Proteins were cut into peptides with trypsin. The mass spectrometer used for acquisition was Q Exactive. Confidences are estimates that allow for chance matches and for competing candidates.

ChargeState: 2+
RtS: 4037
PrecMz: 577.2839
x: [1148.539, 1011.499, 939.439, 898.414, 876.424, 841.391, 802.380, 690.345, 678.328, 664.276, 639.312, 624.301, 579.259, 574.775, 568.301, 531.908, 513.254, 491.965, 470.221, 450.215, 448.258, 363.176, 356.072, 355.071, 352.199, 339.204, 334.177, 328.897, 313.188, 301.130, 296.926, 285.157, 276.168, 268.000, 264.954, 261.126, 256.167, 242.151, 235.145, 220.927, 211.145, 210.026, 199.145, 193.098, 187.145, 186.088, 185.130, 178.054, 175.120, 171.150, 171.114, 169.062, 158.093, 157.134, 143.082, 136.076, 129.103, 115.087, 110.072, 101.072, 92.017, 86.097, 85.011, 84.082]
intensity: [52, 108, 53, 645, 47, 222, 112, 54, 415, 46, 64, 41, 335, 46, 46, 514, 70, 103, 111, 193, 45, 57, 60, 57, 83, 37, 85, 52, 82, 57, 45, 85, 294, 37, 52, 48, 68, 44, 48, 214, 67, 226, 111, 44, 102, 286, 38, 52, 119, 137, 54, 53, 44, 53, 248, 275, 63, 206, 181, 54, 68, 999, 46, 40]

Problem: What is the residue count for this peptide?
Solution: Length: 11 residues.

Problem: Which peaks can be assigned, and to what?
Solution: imm. L/I (86.097); a2 (115.087); imm. Y (136.076); b2 (143.082); internal AL-28 (157.134); y1-17 (158.093); internal LG (171.114); y1 (175.120); internal AL (185.130); internal ALG (242.151); b3 (256.167); b4 (313.188); internal LGY (334.177); y4 (450.215); y5 (579.259); y6 (678.328); y7 (841.391); y8 (898.414); y9 (1011.499)

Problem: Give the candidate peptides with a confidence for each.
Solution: AALGYVESGMR
Confidence in the match: 90%
Further peaks fit a co-eluting peptide: ANVVVVGSQWGDEGKGK (3+), giving b2 (186.088); b3 (285.157); y7 (690.345); y8 (876.424); y11 (1148.539)